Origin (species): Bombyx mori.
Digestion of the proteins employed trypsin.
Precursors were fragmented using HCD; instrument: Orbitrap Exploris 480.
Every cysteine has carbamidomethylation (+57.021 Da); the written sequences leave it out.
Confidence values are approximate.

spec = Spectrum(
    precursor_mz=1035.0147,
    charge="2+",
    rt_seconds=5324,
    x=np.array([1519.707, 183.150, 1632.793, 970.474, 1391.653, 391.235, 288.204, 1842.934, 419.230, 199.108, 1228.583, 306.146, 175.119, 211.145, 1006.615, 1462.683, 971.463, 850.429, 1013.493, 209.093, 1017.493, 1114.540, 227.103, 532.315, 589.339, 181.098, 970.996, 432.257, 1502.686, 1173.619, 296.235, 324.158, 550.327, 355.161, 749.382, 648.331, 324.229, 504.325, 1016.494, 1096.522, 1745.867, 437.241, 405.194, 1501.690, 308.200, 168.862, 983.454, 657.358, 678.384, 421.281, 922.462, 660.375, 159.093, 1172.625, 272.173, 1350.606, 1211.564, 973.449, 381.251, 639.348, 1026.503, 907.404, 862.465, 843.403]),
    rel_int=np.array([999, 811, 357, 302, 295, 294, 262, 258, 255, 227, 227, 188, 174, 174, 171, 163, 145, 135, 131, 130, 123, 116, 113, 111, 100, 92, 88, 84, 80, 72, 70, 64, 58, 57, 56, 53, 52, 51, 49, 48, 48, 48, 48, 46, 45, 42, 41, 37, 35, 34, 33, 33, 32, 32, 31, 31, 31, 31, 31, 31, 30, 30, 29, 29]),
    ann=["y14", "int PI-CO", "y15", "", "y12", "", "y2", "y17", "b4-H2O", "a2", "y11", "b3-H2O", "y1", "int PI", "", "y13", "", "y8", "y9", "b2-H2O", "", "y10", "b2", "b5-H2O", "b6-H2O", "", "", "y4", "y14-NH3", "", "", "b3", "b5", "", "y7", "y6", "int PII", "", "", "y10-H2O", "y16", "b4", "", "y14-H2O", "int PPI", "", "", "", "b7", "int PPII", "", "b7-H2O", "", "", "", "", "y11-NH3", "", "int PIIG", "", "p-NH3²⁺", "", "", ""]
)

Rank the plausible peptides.
1. EPPIIGAYNTYTTSESGLR - 99%

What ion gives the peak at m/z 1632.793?
m/z 1632.793 represents y15, namely the last 15 residues (IGAYNTYTTSESGLR), charge 1+.

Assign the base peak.
The peak at m/z 1519.707 comes from y14, that is, the last 14 residues (GAYNTYTTSESGLR), charge 1+.